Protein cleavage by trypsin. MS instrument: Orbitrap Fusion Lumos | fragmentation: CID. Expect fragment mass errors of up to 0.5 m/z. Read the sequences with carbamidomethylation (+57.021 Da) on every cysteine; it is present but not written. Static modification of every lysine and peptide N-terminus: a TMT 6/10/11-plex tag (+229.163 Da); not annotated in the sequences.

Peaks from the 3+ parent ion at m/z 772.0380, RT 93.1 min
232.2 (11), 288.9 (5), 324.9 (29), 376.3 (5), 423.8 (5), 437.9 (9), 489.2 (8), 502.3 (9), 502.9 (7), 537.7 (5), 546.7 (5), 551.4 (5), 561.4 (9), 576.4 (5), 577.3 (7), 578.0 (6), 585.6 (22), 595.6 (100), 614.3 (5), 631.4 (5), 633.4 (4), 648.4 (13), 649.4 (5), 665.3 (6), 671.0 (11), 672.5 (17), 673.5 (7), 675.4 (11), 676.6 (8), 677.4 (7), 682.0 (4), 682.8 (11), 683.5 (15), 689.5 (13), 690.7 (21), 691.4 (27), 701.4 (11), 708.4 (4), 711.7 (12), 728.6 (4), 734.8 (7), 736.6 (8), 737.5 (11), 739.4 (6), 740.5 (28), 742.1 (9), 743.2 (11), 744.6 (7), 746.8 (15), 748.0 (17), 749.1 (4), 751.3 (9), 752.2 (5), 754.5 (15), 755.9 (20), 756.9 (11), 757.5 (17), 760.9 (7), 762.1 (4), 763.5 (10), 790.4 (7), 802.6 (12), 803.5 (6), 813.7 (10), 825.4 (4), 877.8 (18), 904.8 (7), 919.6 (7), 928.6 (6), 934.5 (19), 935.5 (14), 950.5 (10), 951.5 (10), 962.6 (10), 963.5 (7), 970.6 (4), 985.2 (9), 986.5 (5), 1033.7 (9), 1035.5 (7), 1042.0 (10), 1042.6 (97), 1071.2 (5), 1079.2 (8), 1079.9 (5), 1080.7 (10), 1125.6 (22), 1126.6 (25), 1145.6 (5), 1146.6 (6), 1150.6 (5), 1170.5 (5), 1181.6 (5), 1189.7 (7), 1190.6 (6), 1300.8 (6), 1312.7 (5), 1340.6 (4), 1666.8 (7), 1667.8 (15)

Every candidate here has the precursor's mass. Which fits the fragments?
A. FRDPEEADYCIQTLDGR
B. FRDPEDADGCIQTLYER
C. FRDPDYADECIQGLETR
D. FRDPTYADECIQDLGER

Select A (FRDPEEADYCIQTLDGR).

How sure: 99%
Peaks accounted for: y2 (232.2); b3²⁺ (324.9); b5²⁺ (437.9); b6²⁺ (502.3); y5 (561.4); b8²⁺ (595.6); b3-NH3 (631.4); b3 (648.4); b3 M+1 (649.4); y6 (689.5); b10-H2O²⁺ (748.0); y7 (802.6); y7 M+1 (803.5); b11²⁺ (813.7); b12²⁺ (877.8); y8 (962.6); y8 M+1 (963.5); b6-NH3 (986.5); b15²⁺ (1042.0); y9 (1125.6); b8 (1189.7); b8 M+1 (1190.6); y14 (1666.8)